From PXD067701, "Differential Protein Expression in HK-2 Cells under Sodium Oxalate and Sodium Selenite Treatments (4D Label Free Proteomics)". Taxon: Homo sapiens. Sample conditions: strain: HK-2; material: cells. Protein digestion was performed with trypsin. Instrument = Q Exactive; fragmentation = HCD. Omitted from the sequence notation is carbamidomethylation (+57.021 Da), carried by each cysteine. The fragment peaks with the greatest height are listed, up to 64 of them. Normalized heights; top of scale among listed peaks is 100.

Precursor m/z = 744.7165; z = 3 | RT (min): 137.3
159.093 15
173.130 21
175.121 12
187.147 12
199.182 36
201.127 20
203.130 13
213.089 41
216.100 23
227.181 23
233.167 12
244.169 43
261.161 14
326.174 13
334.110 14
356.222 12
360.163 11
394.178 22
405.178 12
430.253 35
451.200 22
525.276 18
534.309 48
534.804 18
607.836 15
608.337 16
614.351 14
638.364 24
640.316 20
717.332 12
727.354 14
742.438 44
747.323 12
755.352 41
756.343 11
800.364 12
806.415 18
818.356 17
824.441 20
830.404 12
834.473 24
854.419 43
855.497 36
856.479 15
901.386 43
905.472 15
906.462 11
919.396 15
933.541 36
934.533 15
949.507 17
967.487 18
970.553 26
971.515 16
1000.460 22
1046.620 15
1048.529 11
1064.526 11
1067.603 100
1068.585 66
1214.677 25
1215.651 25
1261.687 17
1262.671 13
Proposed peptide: MSDVEAGGATVFPDLGAAIWPK [high]
Mods: none | Theoretical neutral mass: 2231.0933 Da | Explained intensity: 37% | Bond coverage: 10 of 21 | Taxon: Homo sapiens | Peptide ends: one end was not made by the enzyme | Stretches of unproven order: M1-D3, V4-G8, D14-L15, G16-I19, P21-K22
Explained peaks:
159.093 W immonium
244.169 y2
326.174 int PDL
334.110 b3
360.163 int FPD
430.253 y3
525.276 int PDLGAA
534.309 y10^2
607.836 y11^2
608.337 y11^2 13C
742.438 y7
747.323 b8
818.356 b9
901.386 b10-H2O
919.396 b10
970.553 y9
1000.460 b11-H2O
1067.603 y10
1214.677 y11